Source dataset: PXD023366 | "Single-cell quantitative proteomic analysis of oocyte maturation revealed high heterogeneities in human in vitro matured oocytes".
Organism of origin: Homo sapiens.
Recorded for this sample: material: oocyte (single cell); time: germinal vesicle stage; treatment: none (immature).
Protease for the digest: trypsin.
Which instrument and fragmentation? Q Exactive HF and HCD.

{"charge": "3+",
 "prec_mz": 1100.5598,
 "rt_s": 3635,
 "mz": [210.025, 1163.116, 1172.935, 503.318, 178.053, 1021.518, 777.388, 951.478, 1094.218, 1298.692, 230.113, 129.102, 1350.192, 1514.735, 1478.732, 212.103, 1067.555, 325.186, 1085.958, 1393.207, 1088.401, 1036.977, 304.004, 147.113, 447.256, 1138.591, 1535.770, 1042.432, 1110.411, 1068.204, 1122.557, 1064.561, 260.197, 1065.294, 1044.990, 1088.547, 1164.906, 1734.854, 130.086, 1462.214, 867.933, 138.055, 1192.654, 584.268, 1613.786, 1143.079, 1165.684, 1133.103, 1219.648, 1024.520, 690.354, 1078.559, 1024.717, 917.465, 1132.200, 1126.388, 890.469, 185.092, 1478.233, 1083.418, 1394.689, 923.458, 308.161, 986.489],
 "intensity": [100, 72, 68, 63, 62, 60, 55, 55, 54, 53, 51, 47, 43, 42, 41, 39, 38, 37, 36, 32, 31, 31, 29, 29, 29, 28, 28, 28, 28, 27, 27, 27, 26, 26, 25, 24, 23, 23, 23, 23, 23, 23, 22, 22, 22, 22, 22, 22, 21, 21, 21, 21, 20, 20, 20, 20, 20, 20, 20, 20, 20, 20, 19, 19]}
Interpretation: QTIGNSCGTIGLIHAVANNQDKLGFEDGSVLK (confidence 90%)
Modifications: none
Elemental formula: C141H231N41O48S
Matched intensity: 39%
Backbone bonds with an ion: 14 of 31
Organism: Homo sapiens
Precursor neutral mass: 3298.658 Da
Annotation: 129.102: y(1)-H2O+; 130.086: y(1)-NH3+; 147.113: y(1)+; 212.103: b(2)-H2O+; 230.113: b(2)+; 260.197: y(2)+; 325.186: b(3)-H2O+; 503.318: y(5)+; 584.268: b(6)-NH3+; 867.933: y(16)++; 917.465: y(17)++; 951.478: y(9)+; 1021.518: y(19)++; 1064.561: y(10)+; 1163.116: y(22)++; 1192.654: y(11)+; 1219.648: y(23)++; 1298.692: y(25)++; 1350.192: y(26)++; 1462.214: b(29)-H2O++; 1535.770: y(30)++; 1734.854: y(16)+